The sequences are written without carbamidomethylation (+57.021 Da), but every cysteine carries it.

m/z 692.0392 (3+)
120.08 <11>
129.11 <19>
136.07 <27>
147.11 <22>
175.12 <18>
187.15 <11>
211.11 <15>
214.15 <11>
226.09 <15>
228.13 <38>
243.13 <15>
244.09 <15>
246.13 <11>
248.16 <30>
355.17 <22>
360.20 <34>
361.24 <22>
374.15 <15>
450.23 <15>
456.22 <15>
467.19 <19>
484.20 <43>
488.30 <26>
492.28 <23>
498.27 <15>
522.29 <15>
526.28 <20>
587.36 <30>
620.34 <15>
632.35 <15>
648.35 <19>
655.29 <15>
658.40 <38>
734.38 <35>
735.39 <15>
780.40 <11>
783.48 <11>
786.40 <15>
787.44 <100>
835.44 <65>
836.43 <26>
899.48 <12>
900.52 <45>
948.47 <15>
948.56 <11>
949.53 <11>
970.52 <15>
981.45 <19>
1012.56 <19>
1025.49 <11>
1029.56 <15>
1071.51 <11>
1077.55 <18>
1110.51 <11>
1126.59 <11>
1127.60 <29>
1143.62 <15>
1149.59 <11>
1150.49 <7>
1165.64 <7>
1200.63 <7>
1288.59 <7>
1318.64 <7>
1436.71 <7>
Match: VQIIKGEGTAELTNQMITK
Reliability: 90%
Calculated monoisotopic mass: 2073.1140 Da
Bonds covered: 10 of 18
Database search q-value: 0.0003
Residues the ladder does not order: V1-Q2, I3-A10
Identified fragments:
120.08 <11> <?>
129.11 <19> <?>
136.07 <27> <?>
147.11 <22> <y(1)>
175.12 <18> <?>
187.15 <11> <?>
211.11 <15> <b(2)-NH3>
214.15 <11> <?>
226.09 <15> <?>
228.13 <38> <b(2)>
243.13 <15> <?>
244.09 <15> <internal GEG>
246.13 <11> <?>
248.16 <30> <y(2)>
355.17 <22> <?>
360.20 <34> <?>
361.24 <22> <y(3)>
374.15 <15> <internal NQM>
450.23 <15> <?>
456.22 <15> <?>
467.19 <19> <?>
484.20 <43> <?>
488.30 <26> <?>
492.28 <23> <y(4)>
498.27 <15> <?>
522.29 <15> <?>
526.28 <20> <?>
587.36 <30> <?>
620.34 <15> <y(5)>
632.35 <15> <?>
648.35 <19> <?>
655.29 <15> <?>
658.40 <38> <?>
734.38 <35> <y(6)>
735.39 <15> <?>
780.40 <11> <?>
783.48 <11> <?>
786.40 <15> <?>
787.44 <100> <?>
835.44 <65> <y(7)>
836.43 <26> <?>
899.48 <12> <?>
900.52 <45> <?>
948.47 <15> <?>
948.56 <11> <?>
949.53 <11> <?>
970.52 <15> <?>
981.45 <19> <?>
1012.56 <19> <?>
1025.49 <11> <?>
1029.56 <15> <?>
1071.51 <11> <?>
1077.55 <18> <y(9)>
1110.51 <11> <?>
1126.59 <11> <b(11)>
1127.60 <29> <?>
1143.62 <15> <?>
1149.59 <11> <?>
1150.49 <7> <?>
1165.64 <7> <?>
1200.63 <7> <?>
1288.59 <7> <?>
1318.64 <7> <?>
1436.71 <7> <?>

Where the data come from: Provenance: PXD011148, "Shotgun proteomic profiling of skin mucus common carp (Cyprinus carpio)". The sample analysed here came from Cyprinus carpio. Experimental condition: material: skin mucus; treatment: Ichthyophthirius multifiliis exposure by cohabitation; time: 9 days post-exposure; group: exposed 9 days. The sample was digested using trypsin. Instrument | TripleTOF 5600.